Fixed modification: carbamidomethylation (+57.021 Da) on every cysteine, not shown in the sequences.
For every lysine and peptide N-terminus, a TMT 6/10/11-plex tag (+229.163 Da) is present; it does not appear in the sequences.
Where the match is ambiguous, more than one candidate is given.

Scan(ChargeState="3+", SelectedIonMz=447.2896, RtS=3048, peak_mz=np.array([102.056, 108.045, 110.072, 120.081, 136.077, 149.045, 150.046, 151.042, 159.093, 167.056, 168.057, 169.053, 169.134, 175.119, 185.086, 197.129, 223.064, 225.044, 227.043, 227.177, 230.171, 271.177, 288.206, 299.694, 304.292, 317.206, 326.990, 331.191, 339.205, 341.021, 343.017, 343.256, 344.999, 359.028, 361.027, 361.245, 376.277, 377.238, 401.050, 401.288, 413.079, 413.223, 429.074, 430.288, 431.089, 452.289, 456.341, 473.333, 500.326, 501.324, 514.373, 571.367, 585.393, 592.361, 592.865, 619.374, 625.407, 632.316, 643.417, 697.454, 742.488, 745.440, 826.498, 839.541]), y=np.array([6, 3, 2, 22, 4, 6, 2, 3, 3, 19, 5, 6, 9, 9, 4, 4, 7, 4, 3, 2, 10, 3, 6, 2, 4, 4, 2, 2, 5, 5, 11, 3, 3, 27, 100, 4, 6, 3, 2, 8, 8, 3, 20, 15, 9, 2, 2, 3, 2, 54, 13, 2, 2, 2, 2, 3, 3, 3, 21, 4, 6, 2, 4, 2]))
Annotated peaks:
ion	m/z
b3	501.324
y5	643.417
b2	430.288
y4	514.373
tag ion	230.171
y1	175.119
y3	401.288
y2	288.206
y6	742.488
imm E	102.056
b1	317.206
b5	697.454
b6	826.498
a3	473.333
y5-H2O	625.407
y2-NH3	271.177
y7	839.541
Sequences that fit:
1. SLAPVELLLR (high, 99%)
PTMs: only the fixed ones; Theoretical neutral mass: 1338.8438 Da; Share of listed intensity explained: 33%; Bonds covered: 9 of 9; Protein match: Serine/threonine-protein kinase N1 (Pkn1, Q63433); Protein positions: 69-78; Observed mass: 1338.847 Da; Residues whose order the peaks leave open: none

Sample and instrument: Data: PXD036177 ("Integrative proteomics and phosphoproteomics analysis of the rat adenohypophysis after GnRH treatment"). The sample analysed here came from Rattus norvegicus. Sample conditions: material: adenohypophysis; multiplexed conditions: negative control and GnRH (gonadorelin) treated. Peptides were generated by digestion with trypsin. How were the spectra acquired? On Q Exactive HF, using HCD.